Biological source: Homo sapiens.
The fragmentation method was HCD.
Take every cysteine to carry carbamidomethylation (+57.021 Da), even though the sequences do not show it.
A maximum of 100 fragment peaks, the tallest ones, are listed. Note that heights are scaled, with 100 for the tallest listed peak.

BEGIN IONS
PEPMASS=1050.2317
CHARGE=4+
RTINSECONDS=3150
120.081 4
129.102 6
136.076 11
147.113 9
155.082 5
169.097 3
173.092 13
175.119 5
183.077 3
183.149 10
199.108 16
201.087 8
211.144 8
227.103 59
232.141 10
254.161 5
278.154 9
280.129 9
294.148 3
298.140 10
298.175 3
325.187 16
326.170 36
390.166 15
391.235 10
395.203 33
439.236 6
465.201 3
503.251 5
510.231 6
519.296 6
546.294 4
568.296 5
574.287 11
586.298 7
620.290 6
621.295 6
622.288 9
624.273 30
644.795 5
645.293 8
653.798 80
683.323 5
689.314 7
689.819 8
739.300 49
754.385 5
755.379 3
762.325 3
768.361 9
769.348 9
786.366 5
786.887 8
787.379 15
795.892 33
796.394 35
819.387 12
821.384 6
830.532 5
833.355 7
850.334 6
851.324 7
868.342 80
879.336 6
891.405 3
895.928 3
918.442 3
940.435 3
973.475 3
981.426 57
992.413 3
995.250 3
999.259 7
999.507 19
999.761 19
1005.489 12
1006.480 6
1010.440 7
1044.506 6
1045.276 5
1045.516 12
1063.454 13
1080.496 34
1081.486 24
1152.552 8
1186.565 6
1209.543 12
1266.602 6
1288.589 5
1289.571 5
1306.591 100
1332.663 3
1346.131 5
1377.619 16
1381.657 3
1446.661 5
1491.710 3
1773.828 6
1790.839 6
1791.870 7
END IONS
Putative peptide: (ac)-DFGLCKEGISDGATMKTFCGTPEYLAPEVLEDNDYGR (90%)
Modifications: acetylation on the N-terminus | Chemical formula: C181H273N45O64S3 | Calculated monoisotopic mass: 4196.8653 Da | Error: +7.7 ppm | Source protein: RAC-beta serine/threonine-protein kinase (AKT2, P31751) | Protein positions: 293-329 | Organism: Homo sapiens | Precursor neutral mass: 4196.898 Da | Residues the ladder does not order: D1-T21, P22-L25
Peaks accounted for:
  120.081 F immonium
  136.076 Y immonium
  155.082 internal AT-H2O
  169.097 internal AP
  173.092 internal AT
  175.119 y1
  199.108 internal TP
  227.103 internal PE
  232.141 y2
  280.129 internal APE-H2O
  298.140 internal APE
  326.170 internal PEV
  390.166 internal PEY
  395.203 y3
  503.251 internal PEYL
  510.231 y4
  568.296 internal PEVLE
  574.287 internal PEYLA
  624.273 y5
  644.795 y11-H2O²⁺
  645.293 y11-H2O²⁺+i
  653.798 y11²⁺
  683.323 internal PEVLED
  689.314 y12²⁺
  689.819 y12²⁺+i
  739.300 y6
  850.334 y7-H2O
  868.342 y7
  940.435 y16²⁺
  981.426 y8
  1080.496 y9
  1209.543 y10
  1288.589 y11-H2O
  1289.571 y11-NH3
  1306.591 y11
  1377.619 y12